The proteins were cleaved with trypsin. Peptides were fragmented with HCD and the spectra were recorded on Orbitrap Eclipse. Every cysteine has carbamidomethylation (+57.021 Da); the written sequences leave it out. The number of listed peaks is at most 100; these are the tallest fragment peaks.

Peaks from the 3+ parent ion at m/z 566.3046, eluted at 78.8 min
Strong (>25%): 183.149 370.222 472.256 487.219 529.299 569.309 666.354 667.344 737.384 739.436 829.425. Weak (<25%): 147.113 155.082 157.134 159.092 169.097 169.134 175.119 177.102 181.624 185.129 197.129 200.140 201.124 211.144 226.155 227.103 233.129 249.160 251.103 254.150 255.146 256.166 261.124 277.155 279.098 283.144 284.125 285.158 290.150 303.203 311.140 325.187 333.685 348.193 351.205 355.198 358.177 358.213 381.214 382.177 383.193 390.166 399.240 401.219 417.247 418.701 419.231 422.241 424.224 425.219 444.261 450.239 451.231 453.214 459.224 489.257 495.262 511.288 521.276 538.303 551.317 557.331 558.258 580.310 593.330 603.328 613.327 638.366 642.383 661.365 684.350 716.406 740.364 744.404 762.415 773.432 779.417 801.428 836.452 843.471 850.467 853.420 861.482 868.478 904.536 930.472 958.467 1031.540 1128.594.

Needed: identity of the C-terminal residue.
Lysine, written K.

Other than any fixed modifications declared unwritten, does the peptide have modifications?
None to report.

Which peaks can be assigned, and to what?
  147.11 y1 +K
  303.20 y3 +GV
  529.30 y5 +PE
  642.38 y6 +L
  739.44 y7 +P
  370.22 y7++
  868.48 y8 +E
  1031.54 y9 +Y
  1128.59 y10 +P
  613.33 y11++ +P
  155.08 b2 +GP
  254.15 b3 +V
  401.22 b4 +F
  472.26 b5 +A
  569.31 b6 +P
  829.43 b8 +PY
  958.47 b9 +E
  511.29 y5-H2O
  850.47 y8-H2O
  226.16 a3
  444.26 a5
  801.43 a8
  930.47 a9
  169.10 internal AP
  169.13 internal PV-CO
  183.15 internal PL-CO
  197.13 internal PV
  211.14 internal PL
  227.10 internal EP
  233.13 internal PY-CO
  261.12 internal PY
  284.13 internal PEG
  358.18 internal PPY
  383.19 internal PEGV
  390.17 internal PYE
  487.22 internal PPYE
  593.33 internal PLPEGV

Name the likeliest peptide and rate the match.
GPVFAPPYEPLPEGVK
Estimated probability: 98%

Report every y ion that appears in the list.
y1, y3, y5, y6, y7, y8, y9, y10 and y11.

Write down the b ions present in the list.
b2, b3, b4, b5, b6, b8 and b9.

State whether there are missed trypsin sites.
Zero missed sites.